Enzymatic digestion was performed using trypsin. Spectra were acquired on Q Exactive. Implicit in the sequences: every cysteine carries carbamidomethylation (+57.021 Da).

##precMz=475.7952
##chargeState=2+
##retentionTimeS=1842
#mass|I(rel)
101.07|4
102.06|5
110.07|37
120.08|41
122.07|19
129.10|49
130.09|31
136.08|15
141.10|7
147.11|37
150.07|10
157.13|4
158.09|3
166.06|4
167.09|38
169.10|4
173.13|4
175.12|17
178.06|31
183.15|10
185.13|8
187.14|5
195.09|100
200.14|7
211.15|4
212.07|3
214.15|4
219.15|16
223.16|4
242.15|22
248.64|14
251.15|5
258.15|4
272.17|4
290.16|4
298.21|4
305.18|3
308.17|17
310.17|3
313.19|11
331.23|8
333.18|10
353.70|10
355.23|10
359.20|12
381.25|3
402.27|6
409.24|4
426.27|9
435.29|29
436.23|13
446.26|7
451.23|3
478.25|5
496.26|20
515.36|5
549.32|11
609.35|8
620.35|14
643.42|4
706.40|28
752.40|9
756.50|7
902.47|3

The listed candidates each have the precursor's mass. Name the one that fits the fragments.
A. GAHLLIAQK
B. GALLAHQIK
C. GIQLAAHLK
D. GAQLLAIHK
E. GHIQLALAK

Candidate E: GHIQLALAK.

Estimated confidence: 99%
Fragment annotation:
y1 147.11
y3 331.23
y4 402.27
y5 515.36
y6 643.42
y7 756.50
b2 195.09
b3 308.17
b4 436.23
b5 549.32
b6 620.35
y1-H2O 129.10
y1-NH3 130.09
y2-H2O 200.14
b3-H2O 290.16
a2 167.09
int(LAL) 298.21
int(QLA) 313.19
int(IQL) 355.23
int(IQLA) 426.27
imm. Q 101.07
imm. H 110.07
Likely also present: VFPLHSPR [z=2] - y1 175.12, y2 272.17, y3 359.20, y4 496.26, y5 609.35, y6 706.40